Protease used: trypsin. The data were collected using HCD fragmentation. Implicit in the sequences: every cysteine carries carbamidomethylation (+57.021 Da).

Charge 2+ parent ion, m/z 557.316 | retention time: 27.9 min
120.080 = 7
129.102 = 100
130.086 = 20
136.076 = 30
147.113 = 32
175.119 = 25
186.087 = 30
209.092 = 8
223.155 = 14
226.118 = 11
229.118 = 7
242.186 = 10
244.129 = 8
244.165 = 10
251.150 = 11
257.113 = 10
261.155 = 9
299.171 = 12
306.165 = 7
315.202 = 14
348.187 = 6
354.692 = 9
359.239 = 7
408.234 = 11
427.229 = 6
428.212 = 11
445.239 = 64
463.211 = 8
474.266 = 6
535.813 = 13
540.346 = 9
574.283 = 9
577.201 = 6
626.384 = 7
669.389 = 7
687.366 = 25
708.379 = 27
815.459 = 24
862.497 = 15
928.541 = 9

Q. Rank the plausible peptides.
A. (carb)-AALKLEPSNK
Match confidence: 99%

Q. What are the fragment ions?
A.
- 129.102: y1-H2O
- 130.086: y1-NH3
- 147.113: y1
- 186.087: b2
- 242.186: int LK
- 244.129: y2-NH3
- 261.155: y2
- 299.171: b3
- 348.187: y3
- 408.234: y7(2+)
- 427.229: y4-H2O
- 428.212: y4-NH3
- 445.239: y4
- 540.346: b5
- 574.283: y5
- 669.389: b6
- 687.366: y6
- 815.459: y7
- 928.541: y8

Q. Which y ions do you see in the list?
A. y1, y2, y3, y4, y5, y6, y7 and y8.